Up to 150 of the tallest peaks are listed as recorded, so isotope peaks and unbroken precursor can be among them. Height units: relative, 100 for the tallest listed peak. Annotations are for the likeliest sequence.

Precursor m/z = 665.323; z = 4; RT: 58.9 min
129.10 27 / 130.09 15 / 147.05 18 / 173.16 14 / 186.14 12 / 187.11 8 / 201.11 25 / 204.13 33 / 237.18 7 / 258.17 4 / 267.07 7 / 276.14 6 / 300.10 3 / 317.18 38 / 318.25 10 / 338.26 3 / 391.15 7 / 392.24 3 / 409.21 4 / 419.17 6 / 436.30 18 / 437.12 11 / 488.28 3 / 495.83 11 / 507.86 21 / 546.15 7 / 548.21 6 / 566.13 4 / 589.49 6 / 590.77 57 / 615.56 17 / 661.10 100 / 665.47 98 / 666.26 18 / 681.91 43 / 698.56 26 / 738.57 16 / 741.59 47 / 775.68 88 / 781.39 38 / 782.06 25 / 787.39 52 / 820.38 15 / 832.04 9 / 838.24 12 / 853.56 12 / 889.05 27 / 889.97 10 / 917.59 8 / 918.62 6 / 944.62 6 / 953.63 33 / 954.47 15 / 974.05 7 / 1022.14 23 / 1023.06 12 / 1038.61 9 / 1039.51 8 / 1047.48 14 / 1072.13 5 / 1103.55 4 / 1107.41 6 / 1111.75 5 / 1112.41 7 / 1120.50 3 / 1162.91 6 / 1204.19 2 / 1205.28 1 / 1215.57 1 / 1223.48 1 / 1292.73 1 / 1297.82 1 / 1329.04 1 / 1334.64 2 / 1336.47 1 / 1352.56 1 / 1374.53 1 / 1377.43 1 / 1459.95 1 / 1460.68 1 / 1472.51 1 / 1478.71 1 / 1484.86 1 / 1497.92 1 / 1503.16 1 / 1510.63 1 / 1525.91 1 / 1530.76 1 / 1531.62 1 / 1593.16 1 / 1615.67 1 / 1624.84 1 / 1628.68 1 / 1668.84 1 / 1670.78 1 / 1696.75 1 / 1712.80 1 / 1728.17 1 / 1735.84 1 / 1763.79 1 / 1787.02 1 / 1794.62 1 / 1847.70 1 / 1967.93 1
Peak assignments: y1-18 at 129.10, y1 at 147.05, a2 at 173.16, y2-18 at 186.14, b2 at 201.11, y2 at 204.13, b3 at 300.10, y3 at 317.18, y7(2+) at 391.15, a4 at 409.21, b4-18 at 419.17, y11(3+) at 436.30, y13(3+) at 507.86, b5-18 at 548.21, b5 at 566.13, p-18(4+) at 661.10, y18(3+) at 698.56, y19(3+) at 741.59, y7 at 781.39, y20(3+) at 787.39, y21(3+) at 820.38, y18(2+) at 1047.48, y19(2+) at 1111.75, b10-18 at 1120.50, b12-18 at 1334.64, b12 at 1352.56, b15 at 1763.79
Match: EAVHEAWAEDVDRRVNFAMDIGK (confident)
Theoretical neutral mass: 2657.2656 Da
Intensity explained: 43%
Backbone bonds with an ion: 11 of 22
Source protein: Pyruvate kinase (pkm.L, Q7ZY25)
Observed mass: 2657.263 Da
Order not shown by the fragments: E1-A2, A6-D10, V11-D12, R13-V15, F17-D20

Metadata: Material from Xenopus laevis was analysed. Sample conditions: material: egg extract; extract: biotinylated H3.3 N-terminal tail peptide pull-down, streptavidin beads. Enzyme used for proteolysis: trypsin. Measured on Orbitrap Fusion (HCD). Fragment tolerance: 0.5 m/z.